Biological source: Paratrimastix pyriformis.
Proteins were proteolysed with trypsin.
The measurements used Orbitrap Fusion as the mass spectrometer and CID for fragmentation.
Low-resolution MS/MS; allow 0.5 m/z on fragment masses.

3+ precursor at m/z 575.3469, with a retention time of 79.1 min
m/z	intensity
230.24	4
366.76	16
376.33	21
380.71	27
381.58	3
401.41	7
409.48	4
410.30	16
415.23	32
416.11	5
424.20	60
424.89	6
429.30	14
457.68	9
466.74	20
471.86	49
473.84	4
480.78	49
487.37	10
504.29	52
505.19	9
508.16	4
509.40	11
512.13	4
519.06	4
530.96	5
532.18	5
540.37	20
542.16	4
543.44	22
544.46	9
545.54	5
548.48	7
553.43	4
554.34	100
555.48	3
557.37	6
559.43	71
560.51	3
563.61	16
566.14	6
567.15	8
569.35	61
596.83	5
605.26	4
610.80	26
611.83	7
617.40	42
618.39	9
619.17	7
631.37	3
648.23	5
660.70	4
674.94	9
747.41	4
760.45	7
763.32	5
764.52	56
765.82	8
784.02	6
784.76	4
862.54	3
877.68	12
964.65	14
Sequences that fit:
1. [TMT6plex]-AQPPHSIFIQK[TMT6plex] [99%]
PTMs: a TMT 6/10/11-plex tag on the N-terminus and a TMT 6/10/11-plex tag on K11 | Formula: C75[13C]8H132N18[15N]2O19 | Theoretical neutral mass: 1723.0187 Da | Backbone bonds with an ion: 7 of 10 | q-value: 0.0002
Ion assignments: 554.34 b8^2+, 569.35 prec-H2O^3+, 424.20 b6^2+, 764.52 y4, 504.29 y2, 471.86 b7-H2O^2+, 480.78 b7^2+, 617.40 y3, 415.23 b6-H2O^2+, 380.71 b5^2+, 610.80 b9^2+, 376.33 y1, 964.65 y6, 429.30 b2, 877.68 y5, 509.40 b3-NH3, 487.37 y2-NH3, 505.19 y2 13C, 674.94 b10^2+, 618.39 y3 13C, 760.45 b5